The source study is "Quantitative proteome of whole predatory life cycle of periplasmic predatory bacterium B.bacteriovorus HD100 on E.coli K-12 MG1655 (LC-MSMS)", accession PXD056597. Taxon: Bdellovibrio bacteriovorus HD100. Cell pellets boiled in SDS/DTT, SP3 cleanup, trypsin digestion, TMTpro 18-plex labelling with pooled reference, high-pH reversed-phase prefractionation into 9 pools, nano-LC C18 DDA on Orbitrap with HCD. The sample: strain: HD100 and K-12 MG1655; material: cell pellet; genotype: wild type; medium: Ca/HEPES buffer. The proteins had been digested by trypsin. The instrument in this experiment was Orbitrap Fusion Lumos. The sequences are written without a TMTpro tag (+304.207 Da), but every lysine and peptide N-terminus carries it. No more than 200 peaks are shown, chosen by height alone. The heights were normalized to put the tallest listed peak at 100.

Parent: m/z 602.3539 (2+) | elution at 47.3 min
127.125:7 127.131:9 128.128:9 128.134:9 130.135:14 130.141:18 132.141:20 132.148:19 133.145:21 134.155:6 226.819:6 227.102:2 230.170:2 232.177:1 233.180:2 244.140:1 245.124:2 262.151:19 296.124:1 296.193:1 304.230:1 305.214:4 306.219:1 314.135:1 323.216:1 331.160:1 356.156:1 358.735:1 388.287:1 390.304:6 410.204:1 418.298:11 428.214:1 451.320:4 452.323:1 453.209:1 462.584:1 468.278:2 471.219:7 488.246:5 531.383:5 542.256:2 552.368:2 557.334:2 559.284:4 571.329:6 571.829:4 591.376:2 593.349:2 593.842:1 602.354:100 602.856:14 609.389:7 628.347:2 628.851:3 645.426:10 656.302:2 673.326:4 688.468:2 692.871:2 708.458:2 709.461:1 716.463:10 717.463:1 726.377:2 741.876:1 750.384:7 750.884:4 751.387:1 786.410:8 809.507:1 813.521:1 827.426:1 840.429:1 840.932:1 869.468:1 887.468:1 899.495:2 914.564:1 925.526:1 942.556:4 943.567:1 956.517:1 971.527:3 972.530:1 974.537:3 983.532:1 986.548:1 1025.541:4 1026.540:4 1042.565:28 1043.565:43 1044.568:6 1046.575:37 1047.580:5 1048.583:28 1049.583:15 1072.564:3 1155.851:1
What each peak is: 262.15 [y2 +SR] | 488.25 [y4 +PE] | 559.28 [y5 +A] | 673.33 [y6 +N] | 786.41 [y7 +I] | 418.30 [b1 +I] | 531.38 [b2 +I] | 645.43 [b3 +N] | 716.46 [b4 +A] | 813.52 [b5 +P] | 942.56 [b6 +E] | 244.14 [y2-H2O] | 245.12 [y2-NH3] | 471.22 [y4-NH3] | 542.26 [y5-NH3] | 656.30 [y6-NH3] | 925.53 [b6-NH3] | 390.30 [a1] | 688.47 [a4] | 914.56 [a6] | 593.35 [prec-H2O^2] | 593.84 [prec-NH3^2] | 602.35 [prec^2] | 296.12 [int. PES-H2O] | 314.14 [int. PES] | 305.21 [tag ion] | 127.13 [reporter] | 127.13 [reporter] | 128.13 [reporter] | 128.13 [reporter] | 130.14 [reporter] | 130.14 [reporter] | 132.14 [reporter] | 132.15 [reporter] | 133.15 [reporter] | 134.16 [reporter] | 306.22 [tag ion isotope] | 602.86 [prec^2 isotope] | 717.46 [b4 isotope] | 943.57 [b6 isotope]
Candidate peptides: {"IINAPESR": "99%"}
Chemical formula: C46[13C]7H91N13[15N]2O16 | Calculated mass: 1202.6944 Da | Precursor mass error: -0.9 ppm | Matched intensity: 58% | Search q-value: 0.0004 | Observed mass: 1202.693 Da | Order not shown by the fragments: S7-R8